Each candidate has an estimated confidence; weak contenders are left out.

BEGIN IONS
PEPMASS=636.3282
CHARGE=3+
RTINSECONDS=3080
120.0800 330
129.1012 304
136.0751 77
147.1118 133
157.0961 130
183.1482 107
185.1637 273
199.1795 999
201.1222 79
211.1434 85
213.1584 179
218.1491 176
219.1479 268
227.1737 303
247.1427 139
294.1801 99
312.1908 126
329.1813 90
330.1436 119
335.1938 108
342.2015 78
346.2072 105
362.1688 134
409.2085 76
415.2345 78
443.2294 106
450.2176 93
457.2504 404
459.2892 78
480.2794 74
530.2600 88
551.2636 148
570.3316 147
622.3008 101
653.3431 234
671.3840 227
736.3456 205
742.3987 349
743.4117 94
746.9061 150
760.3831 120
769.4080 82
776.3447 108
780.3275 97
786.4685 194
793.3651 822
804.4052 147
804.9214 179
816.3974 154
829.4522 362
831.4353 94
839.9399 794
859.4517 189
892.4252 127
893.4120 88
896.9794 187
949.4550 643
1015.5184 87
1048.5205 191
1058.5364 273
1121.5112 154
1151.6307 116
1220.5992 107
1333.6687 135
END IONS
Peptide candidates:
1) VFDPITSVVGVGNATDSTK, probability 99%
Modified residues: none
Organism: Caenorhabditis elegans
Observed mass: 1905.963 Da
Order taken from the database: V1-F2, P4-S7, S17-T18
Marked peaks:
147.11  y1
335.19  y3
450.22  y4
551.26  y5
622.30  y6
736.35  y7
793.37  y8
892.43  y9
949.46  y10
1048.52  y11
247.14  b2
362.17  b3
760.38  b7
859.45  b8
129.10  y1-H2O
776.34  y8-NH3
219.15  a2
294.18  internal PIT-H2O
312.19  internal PIT
120.08  immonium F

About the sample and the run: Derived from Caenorhabditis elegans. Experimental condition: material: embryos; treatment: heat stress (26 °C); extract: GFP-Trap immunoprecipitation. The enzyme used for digestion was trypsin. Run on Orbitrap Exploris 480, fragmented with HCD.